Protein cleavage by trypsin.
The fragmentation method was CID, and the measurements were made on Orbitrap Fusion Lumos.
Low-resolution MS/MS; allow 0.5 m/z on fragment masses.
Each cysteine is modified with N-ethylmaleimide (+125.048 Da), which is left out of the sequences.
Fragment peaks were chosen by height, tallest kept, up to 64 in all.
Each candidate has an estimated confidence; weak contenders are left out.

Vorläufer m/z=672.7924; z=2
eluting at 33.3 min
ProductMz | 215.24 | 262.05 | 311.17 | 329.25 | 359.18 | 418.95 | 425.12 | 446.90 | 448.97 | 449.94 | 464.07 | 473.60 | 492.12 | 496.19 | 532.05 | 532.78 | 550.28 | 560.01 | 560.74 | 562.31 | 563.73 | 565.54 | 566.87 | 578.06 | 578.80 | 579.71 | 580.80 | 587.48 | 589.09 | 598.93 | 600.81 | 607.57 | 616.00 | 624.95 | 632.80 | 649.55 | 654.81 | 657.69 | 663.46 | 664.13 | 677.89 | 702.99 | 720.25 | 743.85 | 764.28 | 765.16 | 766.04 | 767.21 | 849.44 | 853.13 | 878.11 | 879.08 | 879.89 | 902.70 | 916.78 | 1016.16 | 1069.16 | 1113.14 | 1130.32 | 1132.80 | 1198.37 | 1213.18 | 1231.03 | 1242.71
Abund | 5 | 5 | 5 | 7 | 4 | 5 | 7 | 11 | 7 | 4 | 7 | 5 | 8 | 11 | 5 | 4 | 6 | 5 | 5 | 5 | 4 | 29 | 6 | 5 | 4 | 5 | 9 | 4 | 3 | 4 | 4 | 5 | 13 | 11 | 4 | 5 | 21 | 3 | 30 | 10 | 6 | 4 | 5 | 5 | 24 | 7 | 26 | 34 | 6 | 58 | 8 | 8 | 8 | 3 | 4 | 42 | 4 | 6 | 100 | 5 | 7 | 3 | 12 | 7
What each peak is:
262.05	y2
425.12	y3
464.07	a4
492.12	b4
496.19	y4
565.54	y8++
616.00	y9++
624.95	y5
663.46	precursor-H2O++
720.25	b5
853.13	y6
1016.16	y7
1130.32	y8
1198.37	b9
Top candidate: LTNYCEAYDK, firm, 99%
Modified residues: only the fixed ones; Chemical formula: C59H85N13O21S; Mass error: -0.1 ppm; Bond coverage: 9 of 9; Order not shown by the fragments: none